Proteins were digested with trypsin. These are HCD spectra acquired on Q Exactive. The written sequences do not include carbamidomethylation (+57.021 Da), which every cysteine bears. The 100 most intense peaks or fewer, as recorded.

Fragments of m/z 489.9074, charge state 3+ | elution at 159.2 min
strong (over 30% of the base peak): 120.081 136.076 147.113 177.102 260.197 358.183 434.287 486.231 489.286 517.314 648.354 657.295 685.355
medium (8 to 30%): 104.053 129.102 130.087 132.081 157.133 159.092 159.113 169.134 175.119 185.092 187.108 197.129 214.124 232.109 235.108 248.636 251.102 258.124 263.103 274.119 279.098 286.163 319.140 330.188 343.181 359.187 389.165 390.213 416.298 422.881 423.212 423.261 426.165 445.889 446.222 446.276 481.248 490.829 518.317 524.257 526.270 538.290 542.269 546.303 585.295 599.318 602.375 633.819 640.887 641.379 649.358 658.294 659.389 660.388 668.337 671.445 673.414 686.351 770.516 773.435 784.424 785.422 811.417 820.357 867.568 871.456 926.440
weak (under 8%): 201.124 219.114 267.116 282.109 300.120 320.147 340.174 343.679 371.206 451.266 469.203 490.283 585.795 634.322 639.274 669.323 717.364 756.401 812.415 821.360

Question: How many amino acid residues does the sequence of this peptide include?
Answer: 13 residues.

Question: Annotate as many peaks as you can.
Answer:
y1 +K: 147.113
y2 +L: 260.197
y3 +W: 446.276
y4 +A: 517.314
y5 +M: 648.354
y6 +Y: 811.417
y7 +D: 926.440
b4: 358.183
b6 +PS: 542.269
b7 +D: 657.295
b8 +Y: 820.357
y1-H2O: 129.102
y1-NH3: 130.087
b4-H2O: 340.174
b5-H2O²⁺: 219.114
b6-H2O: 524.257
a4: 330.188
internal-PSD-H2O: 282.109
internal-PSD: 300.120
internal-AWL: 371.206
internal-MAW: 389.165
immonium M: 104.053
immonium Y: 136.076
immonium W: 159.092
b4 M+1: 359.187
y4 M+1: 518.317
y5 M+1: 649.358
b7 M+1: 658.294
y6 M+1: 812.415
b8 M+1: 821.360

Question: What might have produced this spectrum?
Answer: RGGSPSDYMAWLK
Confidence: high, 99%